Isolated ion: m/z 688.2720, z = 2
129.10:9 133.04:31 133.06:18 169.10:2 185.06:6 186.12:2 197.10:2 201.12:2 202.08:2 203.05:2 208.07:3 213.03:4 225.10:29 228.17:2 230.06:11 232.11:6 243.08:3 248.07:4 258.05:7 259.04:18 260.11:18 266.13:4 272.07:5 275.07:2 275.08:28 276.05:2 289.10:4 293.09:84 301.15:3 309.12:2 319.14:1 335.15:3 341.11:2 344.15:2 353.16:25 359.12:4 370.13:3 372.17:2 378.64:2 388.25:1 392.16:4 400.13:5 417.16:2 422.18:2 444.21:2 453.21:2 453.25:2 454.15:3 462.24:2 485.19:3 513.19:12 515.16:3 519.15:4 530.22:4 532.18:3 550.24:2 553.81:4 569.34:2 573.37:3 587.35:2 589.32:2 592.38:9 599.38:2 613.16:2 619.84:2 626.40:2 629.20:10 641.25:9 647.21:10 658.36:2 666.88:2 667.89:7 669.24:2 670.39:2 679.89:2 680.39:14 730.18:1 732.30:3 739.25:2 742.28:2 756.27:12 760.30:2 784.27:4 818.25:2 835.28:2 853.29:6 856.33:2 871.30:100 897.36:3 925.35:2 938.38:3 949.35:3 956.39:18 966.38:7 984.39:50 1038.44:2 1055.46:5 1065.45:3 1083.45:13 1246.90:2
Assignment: SHQC(cam)QDDIVC(cam)N - 0.99
Modifications: carbamidomethylation on C4 and carbamidomethylation on C10
Chemical formula: C52H82N18O22S2
Cleavages seen: 9 of 10
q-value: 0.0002
Protein's organism: Caenorhabditis elegans
Neutral mass: 1374.529 Da
Fragment ions:
133.04	immonium C(cam)
133.06	y1
197.10	a2
225.10	b2
232.11	VC(cam)-28 internal
260.11	VC(cam) internal
266.13	HQ internal
275.08	y2-18
289.10	QC(cam) internal
293.09	y2
335.15	b3-18
344.15	DDI internal
353.16	b3
359.12	QDD internal
370.13	b6-17^2
378.64	b6^2
392.16	y3
417.16	QC(cam)Q internal
485.19	a4
513.19	b4
519.15	C(cam)QDD internal
532.18	QC(cam)QD internal
641.25	b5
739.25	b6-17
756.27	b6
853.29	b7-18
871.30	b7
956.39	a8
966.38	b8-18
984.39	b8
1055.46	a9
1065.45	b9-18
1083.45	b9

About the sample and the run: Source organism: Caenorhabditis elegans. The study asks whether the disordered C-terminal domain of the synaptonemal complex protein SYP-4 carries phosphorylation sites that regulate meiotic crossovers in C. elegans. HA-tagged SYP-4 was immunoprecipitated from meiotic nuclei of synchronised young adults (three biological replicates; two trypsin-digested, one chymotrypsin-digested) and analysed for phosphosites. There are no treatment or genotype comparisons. Experimental condition: strain: syp-4::ha(ie29); gfp::cosa-1(meIs8); genotype: HA-tagged SYP-4, GFP-tagged COSA-1; material: meiotic nuclei from germline; time: young adult (48 hours after L1); medium: peptone-enriched nematode growth medium with E. coli OP50; treatment: bait: anti-HA antibody (SYP-4::HA); extract: anti-HA immunoprecipitation, in-gel digestion. The protease used was chymotrypsin.